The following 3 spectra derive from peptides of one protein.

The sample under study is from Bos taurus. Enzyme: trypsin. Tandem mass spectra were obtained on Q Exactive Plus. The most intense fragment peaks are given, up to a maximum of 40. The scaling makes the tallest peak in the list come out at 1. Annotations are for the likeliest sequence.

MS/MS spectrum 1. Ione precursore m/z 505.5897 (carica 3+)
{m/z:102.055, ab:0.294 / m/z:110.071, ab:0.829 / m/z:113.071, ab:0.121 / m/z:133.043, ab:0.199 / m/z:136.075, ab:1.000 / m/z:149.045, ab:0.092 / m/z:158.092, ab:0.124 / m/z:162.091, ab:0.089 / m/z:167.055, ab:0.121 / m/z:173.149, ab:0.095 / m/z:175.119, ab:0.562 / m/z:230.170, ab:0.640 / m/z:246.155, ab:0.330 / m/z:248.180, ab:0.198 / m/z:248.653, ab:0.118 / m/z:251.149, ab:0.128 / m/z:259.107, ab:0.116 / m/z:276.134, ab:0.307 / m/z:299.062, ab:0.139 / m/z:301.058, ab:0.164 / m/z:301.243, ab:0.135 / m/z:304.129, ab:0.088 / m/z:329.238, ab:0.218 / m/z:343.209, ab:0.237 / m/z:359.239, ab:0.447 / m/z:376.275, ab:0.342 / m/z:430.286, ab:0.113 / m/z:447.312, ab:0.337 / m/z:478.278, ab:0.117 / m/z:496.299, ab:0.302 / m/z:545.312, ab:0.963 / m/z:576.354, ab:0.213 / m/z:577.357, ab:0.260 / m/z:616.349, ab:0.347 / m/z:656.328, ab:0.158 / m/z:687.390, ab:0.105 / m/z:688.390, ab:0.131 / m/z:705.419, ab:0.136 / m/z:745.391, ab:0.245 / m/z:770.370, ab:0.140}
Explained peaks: 175.12 is y1 +R, 246.16 is y2 +A, 359.24 is y3 +L, 496.30 is y4 +H, 248.65 is y4++, 656.33 is y5 +C(+57.02), 770.37 is y6 +N, 329.24 is b1 +(+229.16)-V, 430.29 is b2 +T, 545.31 is b3 +D, 616.35 is b4 +A, 745.39 is b5 +E, 158.09 is y1-NH3, 301.24 is a1, 251.15 is HL internal, 102.06 is immonium E, 110.07 is immonium H, 133.04 is immonium C(cam), 230.17 is tag ion
Best match: (+229.16)-VTDAENC(+57.02)HLAR
Confidence: 99%

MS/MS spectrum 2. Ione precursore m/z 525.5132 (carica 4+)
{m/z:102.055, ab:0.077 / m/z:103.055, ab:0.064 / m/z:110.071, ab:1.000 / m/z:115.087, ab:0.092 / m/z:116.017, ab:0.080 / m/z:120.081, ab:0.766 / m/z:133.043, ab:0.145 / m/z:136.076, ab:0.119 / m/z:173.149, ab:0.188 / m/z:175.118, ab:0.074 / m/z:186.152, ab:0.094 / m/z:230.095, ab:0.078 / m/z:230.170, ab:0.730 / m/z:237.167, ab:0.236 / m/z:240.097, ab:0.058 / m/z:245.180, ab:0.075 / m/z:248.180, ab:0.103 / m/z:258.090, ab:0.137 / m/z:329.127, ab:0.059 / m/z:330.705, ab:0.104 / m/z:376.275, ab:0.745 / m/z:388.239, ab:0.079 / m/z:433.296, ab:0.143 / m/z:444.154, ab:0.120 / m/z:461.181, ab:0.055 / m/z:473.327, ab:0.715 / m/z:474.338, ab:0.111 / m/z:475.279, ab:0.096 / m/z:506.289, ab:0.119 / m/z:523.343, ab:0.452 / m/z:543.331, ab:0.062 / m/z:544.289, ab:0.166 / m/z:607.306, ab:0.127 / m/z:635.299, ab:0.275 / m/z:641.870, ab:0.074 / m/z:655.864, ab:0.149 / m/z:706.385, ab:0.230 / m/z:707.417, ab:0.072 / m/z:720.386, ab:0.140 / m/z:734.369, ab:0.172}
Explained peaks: 376.28 is y1 +K(+229.16), 473.33 is y2 +P, 237.17 is y2++, 388.24 is b2 +(+229.16)-SA, 635.30 is b4 +SC(+57.02), 734.37 is b5 +V, 607.31 is a4, 329.13 is PC(+57.02)A internal, 444.15 is PC(+57.02)AD internal, 120.08 is immonium F, 133.04 is immonium C(cam), 230.17 is tag ion
Best match: (+229.16)-SASC(+57.02)VPC(+57.02)ADQSSFPK(+229.16)
Confidence: 99%

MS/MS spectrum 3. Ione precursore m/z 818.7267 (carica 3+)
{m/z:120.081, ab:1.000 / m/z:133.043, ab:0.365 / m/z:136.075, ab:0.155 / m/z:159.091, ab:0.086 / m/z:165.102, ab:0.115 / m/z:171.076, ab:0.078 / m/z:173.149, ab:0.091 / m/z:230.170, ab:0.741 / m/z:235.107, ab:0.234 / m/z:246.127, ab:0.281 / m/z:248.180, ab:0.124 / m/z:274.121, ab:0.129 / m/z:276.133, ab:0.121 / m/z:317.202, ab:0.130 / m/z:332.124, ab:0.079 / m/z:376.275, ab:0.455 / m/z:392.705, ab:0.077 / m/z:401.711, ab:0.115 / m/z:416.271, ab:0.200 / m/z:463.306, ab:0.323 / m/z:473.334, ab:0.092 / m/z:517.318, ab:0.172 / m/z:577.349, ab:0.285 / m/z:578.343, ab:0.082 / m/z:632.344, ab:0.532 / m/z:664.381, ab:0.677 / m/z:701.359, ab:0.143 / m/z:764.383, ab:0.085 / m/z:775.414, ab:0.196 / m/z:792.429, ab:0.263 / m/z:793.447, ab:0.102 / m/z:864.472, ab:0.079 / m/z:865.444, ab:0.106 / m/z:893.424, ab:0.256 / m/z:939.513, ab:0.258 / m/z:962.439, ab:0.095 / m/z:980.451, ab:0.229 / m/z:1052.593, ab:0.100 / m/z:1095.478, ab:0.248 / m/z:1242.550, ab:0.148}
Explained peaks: 376.28 is y1 +K(+229.16), 463.31 is y2 +S, 577.35 is y3 +N, 664.38 is y4 +S, 939.51 is y6 +FQ, 1052.59 is y7 +L, 317.20 is b1 +(+229.16)-S, 416.27 is b2 +V, 517.32 is b3 +T, 632.34 is b4 +D, 893.42 is b6 +C(+57.02)T, 980.45 is b7 +S, 1095.48 is b8 +N(+0.98), 1242.55 is b9 +F, 775.41 is y5-NH3, 962.44 is b7-H2O, 246.13 is C(+57.02)L-CO internal, 274.12 is C(+57.02)L internal, 276.13 is FQ internal, 120.08 is immonium F, 133.04 is immonium C(cam), 230.17 is tag ion
Best match: (+229.16)-SVTDC(+57.02)TSN(+0.98)FC(+57.02)LFQSNSK(+229.16)
Confidence: 99%

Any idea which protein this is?
Serotransferrin (TF, Q29443).

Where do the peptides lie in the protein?
SASCVPCADQSSFPK (173-187), VTDAENCHLAR (597-607), SVTDCTSNFCLFQSNSK (637-653).

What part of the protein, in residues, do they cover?
That is 43 of 704 residues, so 6%.